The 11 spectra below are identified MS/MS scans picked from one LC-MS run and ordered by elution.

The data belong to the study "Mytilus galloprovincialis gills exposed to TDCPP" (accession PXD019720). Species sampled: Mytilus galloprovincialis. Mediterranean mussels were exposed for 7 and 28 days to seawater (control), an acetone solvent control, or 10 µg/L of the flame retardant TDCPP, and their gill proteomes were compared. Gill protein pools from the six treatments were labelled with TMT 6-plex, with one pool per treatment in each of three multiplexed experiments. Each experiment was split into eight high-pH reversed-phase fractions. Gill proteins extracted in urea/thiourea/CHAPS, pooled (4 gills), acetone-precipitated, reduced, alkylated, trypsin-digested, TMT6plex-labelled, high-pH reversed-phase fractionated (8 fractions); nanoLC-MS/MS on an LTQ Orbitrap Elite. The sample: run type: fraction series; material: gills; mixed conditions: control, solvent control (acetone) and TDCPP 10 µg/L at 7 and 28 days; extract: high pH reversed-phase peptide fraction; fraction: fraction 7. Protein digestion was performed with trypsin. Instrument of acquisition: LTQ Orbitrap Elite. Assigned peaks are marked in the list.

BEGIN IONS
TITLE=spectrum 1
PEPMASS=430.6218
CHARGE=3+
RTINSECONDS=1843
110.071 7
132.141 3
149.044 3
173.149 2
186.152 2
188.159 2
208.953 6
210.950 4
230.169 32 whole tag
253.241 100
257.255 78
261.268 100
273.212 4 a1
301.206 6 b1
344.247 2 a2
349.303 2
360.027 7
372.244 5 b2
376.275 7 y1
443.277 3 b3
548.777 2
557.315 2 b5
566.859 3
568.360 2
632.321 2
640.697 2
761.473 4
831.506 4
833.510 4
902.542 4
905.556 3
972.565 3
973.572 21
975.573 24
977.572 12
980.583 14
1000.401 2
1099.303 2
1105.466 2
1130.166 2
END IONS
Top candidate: [TMT6plex]-AAAGGK[TMT6plex]K[TMT6plex] (90%)
Mods: a TMT 6/10/11-plex tag on the N-terminus, a TMT 6/10/11-plex tag on K6 and a TMT 6/10/11-plex tag on K7; Intensity explained: 12%; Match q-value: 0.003; Protein match: Poly [ADP-ribose] polymerase (MGAL_10B072802, A0A8B6CNC1)

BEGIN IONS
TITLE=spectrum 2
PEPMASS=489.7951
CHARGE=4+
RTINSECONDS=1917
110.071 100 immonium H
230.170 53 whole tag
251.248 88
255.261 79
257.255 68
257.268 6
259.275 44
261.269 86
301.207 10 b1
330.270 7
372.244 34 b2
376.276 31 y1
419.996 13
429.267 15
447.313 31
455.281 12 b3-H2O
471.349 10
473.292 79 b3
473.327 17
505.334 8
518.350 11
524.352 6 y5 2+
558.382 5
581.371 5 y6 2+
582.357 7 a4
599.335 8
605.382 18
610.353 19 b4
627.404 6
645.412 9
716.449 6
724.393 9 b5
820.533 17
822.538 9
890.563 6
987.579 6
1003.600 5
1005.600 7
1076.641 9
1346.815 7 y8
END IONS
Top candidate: [TMT6plex]-AATHNANTNVK[TMT6plex]K[TMT6plex] (99%)
Mods: a TMT 6/10/11-plex tag on the N-terminus, a TMT 6/10/11-plex tag on K11 and a TMT 6/10/11-plex tag on K12; Intensity explained: 38%; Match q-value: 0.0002; Protein match: Kinesin-like protein 6 (MGAL_10B076304, A0A8B6FW02)

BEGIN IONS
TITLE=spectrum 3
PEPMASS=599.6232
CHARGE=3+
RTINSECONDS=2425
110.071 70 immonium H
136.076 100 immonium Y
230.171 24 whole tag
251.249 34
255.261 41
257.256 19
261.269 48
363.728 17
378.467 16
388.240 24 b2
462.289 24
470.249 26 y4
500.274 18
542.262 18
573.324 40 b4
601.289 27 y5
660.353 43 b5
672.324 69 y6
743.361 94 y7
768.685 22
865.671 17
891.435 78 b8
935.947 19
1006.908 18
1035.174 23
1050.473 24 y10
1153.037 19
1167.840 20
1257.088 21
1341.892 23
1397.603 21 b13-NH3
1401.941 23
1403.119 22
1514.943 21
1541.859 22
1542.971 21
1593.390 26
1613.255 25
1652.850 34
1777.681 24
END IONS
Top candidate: [TMT6plex]-SAGQSSSGYAAMSHAR (99%)
Mods: a TMT 6/10/11-plex tag on the N-terminus; Intensity explained: 50%; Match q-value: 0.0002; Protein match: Receptor-interacting serine/threonine-protein kinase 1 (MGAL_10B040088, A0A8B6D6Q9)

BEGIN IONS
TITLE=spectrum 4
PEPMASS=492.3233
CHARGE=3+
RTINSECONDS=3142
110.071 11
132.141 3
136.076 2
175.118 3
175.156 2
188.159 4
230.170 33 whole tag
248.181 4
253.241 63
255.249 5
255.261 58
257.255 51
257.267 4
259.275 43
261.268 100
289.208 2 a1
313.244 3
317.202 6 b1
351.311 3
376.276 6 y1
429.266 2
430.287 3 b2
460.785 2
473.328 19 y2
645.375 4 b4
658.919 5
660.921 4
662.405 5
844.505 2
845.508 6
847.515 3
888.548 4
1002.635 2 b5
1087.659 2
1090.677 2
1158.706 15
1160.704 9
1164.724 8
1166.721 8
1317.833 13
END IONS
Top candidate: [TMT6plex]-SISQK[TMT6plex]PK[TMT6plex] (90%)
Mods: a TMT 6/10/11-plex tag on the N-terminus, a TMT 6/10/11-plex tag on K5 and a TMT 6/10/11-plex tag on K7; Intensity explained: 14%; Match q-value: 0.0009; Protein match: Uracil-DNA glycosylase (MGAL_10B085143, A0A8B6EV41)

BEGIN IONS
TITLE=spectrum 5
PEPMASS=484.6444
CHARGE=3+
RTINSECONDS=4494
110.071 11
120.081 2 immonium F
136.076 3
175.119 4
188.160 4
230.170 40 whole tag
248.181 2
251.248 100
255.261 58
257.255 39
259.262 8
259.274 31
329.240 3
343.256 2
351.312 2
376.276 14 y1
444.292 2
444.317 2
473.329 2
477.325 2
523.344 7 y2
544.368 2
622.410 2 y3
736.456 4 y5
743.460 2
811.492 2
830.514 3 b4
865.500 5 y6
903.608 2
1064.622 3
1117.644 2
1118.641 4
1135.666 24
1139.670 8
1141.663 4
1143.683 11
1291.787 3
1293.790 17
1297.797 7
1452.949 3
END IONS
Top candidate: [TMT6plex]-K[TMT6plex]EGGVFK[TMT6plex] (90%)
Mods: a TMT 6/10/11-plex tag on the N-terminus, a TMT 6/10/11-plex tag on K1 and a TMT 6/10/11-plex tag on K7; Intensity explained: 17%; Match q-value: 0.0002

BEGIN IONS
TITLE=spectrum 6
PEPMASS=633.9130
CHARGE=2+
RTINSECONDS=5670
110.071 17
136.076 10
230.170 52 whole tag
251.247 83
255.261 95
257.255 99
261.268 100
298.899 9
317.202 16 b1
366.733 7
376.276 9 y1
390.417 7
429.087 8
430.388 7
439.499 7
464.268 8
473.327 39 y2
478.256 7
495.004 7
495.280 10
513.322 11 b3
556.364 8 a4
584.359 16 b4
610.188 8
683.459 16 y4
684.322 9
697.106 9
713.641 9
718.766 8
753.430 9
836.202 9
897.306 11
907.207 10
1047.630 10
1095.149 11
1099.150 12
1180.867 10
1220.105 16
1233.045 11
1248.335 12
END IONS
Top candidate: [TMT6plex]-SPVAPIPK[TMT6plex] (90%)
Mods: a TMT 6/10/11-plex tag on the N-terminus and a TMT 6/10/11-plex tag on K8; Intensity explained: 20%; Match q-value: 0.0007; Protein match: Tudor domain-containing protein 1/4/6/7 (MGAL_10B088425, A0A8B6GUR4)

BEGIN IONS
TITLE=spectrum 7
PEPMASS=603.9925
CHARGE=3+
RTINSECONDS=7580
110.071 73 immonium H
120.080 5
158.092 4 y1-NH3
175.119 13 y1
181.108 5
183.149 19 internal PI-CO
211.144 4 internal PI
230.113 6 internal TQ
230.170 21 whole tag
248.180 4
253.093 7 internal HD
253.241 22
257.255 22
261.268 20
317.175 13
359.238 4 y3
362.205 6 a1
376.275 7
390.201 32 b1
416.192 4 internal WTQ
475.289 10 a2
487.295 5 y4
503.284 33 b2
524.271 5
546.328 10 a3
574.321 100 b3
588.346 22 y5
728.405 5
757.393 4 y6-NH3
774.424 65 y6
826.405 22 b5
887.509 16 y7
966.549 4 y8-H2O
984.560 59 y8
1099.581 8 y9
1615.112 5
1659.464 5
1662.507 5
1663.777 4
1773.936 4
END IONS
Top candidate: [TMT6plex]-C[Carbamidomethyl]LAHDPIWTQLAR (99%)
Mods: a TMT 6/10/11-plex tag on the N-terminus and carbamidomethylation on C1; Intensity explained: 81%; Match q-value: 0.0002; Protein match: FAD dependent oxidoreductase domain-containing protein (MGAL_10B088719, A0A8B6E619)

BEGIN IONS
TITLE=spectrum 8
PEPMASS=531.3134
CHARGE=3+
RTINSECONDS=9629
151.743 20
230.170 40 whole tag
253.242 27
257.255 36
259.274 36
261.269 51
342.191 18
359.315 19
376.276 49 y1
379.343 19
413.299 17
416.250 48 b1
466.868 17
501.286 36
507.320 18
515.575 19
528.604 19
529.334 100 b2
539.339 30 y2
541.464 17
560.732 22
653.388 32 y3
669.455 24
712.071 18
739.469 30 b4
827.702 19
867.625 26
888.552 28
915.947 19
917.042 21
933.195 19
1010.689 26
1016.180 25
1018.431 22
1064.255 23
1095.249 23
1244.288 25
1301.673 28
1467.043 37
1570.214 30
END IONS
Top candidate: [TMT6plex]-WLPLAENYK[TMT6plex] (99%)
Mods: a TMT 6/10/11-plex tag on the N-terminus and a TMT 6/10/11-plex tag on K9; Intensity explained: 29%; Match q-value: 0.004

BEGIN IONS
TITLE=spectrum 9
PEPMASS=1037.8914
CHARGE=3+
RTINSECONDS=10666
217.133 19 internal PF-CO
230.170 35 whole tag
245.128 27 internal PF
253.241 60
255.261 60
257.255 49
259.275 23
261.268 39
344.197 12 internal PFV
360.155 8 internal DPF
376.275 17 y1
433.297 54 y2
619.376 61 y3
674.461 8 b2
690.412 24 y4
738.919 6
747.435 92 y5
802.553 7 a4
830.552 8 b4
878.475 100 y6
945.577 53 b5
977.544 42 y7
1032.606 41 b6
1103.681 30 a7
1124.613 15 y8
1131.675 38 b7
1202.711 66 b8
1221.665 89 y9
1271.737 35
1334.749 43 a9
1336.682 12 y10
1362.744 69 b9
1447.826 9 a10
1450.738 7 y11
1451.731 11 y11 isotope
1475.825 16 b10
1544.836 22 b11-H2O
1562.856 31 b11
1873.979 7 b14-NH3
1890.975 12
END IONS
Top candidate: [TMT6plex]-SK[TMT6plex]GVDSVAC[Carbamidomethyl]ISVNDPFVMGAWGK[TMT6plex] (99%)
Mods: a TMT 6/10/11-plex tag on the N-terminus, a TMT 6/10/11-plex tag on K2, carbamidomethylation on C9 and a TMT 6/10/11-plex tag on K23; Intensity explained: 79%; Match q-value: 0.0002; Protein match: Peroxiredoxin-5 (MGAL_10B088510, A0A8B6GKK6)

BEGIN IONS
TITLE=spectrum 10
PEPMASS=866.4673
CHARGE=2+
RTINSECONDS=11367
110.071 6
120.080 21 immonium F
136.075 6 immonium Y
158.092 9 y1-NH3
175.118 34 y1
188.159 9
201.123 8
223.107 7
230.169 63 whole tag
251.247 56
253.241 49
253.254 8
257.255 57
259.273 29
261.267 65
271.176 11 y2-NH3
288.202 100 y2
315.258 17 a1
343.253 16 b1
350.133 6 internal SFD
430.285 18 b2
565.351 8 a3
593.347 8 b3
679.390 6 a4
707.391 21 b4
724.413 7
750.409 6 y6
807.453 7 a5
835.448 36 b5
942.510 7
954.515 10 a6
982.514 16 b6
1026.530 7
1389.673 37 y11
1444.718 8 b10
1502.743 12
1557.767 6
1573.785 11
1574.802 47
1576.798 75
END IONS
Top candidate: [TMT6plex]-LSYNQFLSFDLR (99%)
Mods: a TMT 6/10/11-plex tag on the N-terminus; Intensity explained: 50%; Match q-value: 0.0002; Protein match: Laminin, gamma 1 (MGAL_10B079776, A0A8B6GPC6)

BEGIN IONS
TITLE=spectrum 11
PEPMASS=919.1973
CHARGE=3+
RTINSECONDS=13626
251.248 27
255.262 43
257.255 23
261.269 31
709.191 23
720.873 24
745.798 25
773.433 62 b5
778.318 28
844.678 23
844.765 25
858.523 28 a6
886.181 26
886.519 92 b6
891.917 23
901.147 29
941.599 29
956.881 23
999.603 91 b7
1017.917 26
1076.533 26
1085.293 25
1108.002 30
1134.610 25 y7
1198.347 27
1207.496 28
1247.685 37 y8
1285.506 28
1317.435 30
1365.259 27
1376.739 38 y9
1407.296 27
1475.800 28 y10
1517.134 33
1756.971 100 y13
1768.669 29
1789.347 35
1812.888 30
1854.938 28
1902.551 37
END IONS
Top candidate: [TMT6plex]-QLSQSLLPAIVELAEDTK[TMT6plex]WR (90%)
Mods: a TMT 6/10/11-plex tag on the N-terminus and a TMT 6/10/11-plex tag on K18; Intensity explained: 37%; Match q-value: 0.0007; Protein match: Serine/threonine-protein phosphatase 2A regulatory subunit A (MGAL_10B028679, A0A8B6HB25)